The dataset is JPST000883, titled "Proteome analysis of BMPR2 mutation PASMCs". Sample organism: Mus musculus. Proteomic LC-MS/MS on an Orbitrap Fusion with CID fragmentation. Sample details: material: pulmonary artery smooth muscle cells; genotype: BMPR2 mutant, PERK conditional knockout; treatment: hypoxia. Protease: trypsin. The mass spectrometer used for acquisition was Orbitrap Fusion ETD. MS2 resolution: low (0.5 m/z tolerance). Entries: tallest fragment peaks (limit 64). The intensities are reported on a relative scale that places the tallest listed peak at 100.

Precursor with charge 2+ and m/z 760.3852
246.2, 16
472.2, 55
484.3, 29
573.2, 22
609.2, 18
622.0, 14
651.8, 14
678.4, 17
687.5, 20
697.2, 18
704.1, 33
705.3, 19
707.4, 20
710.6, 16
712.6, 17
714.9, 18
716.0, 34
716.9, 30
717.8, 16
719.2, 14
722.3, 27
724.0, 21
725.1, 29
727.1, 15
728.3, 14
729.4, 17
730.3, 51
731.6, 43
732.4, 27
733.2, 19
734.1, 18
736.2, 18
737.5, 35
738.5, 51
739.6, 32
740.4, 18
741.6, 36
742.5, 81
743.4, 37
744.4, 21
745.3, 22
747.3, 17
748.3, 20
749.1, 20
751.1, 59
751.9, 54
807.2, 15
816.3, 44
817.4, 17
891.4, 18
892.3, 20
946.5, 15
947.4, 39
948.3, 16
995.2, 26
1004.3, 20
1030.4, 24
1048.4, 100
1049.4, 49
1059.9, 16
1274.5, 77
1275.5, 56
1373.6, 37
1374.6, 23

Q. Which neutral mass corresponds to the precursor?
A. Neutral mass = 2 × (m/z − 1.00728) = 1518.756 Da.

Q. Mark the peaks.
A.
b9 1048.4
b11 1274.5
precursor-H2O++ 751.1
b11 isotope 1275.5
y4 472.2
b9 isotope 1049.4
b7 816.3
b8 947.4
b12 1373.6
y6 704.1
b9-H2O 1030.4
b12 isotope 1374.6
y5 573.2
y6 isotope 705.3
b7 isotope 817.4
b8 isotope 948.3
y2 246.2
y8 946.5

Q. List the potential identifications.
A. ARMNTLEMTPEVK 0.99

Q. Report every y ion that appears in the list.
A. y2, y4, y5, y6 and y8.

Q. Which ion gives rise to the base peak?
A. At m/z 1048.4 the ion is b9, which denotes the first 9 residues (ARMNTLEMT), charge 1+.